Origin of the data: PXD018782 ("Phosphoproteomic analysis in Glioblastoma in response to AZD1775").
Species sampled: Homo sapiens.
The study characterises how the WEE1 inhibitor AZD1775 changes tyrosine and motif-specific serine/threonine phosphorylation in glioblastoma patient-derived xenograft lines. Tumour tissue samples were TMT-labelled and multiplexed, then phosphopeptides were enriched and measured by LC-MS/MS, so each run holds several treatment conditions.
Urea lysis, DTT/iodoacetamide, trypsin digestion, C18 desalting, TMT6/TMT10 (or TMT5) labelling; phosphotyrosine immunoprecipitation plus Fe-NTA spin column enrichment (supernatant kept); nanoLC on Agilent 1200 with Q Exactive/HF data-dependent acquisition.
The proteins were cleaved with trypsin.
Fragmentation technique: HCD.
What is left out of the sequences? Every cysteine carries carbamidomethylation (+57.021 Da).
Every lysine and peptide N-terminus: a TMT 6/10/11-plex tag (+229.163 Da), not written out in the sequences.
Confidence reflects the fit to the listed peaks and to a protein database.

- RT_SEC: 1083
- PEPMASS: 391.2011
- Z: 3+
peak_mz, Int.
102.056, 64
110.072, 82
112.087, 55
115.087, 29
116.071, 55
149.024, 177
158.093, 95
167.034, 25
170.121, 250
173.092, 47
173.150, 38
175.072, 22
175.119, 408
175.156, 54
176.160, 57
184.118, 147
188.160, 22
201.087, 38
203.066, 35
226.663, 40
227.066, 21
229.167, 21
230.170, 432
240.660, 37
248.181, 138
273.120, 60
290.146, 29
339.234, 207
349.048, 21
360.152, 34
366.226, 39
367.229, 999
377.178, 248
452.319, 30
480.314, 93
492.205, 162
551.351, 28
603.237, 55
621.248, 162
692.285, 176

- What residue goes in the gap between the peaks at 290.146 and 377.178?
  The residue mass of serine (S) is 87.032, which matches the gap of 87.032.

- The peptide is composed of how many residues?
  Residue count: 8.

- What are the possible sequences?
  HIAEDSDR
Match confidence: 99%

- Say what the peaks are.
  b1 = 367.229; tag ion = 230.170; y1 = 175.119; y3 = 377.178; a1 = 339.234; y6 = 692.285; y5 = 621.248; y4 = 492.205; b1++ = 184.118; y1-NH3 = 158.093; b2 = 480.314; imm. H = 110.072; imm. E = 102.056; y2-NH3 = 273.120; imm. R-NH3 = 112.087; y5-H2O = 603.237; int(AE-CO) = 173.092; int(AE) = 201.087; b2++ = 240.660; int(DS) = 203.066; y3-NH3 = 360.152; a2 = 452.319; y2 = 290.146; b3 = 551.351; int(DS-CO) = 175.072

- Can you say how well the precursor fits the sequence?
  Expected m/z 391.2017; deviation -1.5 ppm.

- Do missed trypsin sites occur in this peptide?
  No.

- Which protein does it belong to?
  Tropomyosin beta chain (TPM2, P07951), residues 153 to 160.

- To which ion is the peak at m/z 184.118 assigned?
  Ion b1++ is the peak at m/z 184.118: the first residue (H), charge 2+.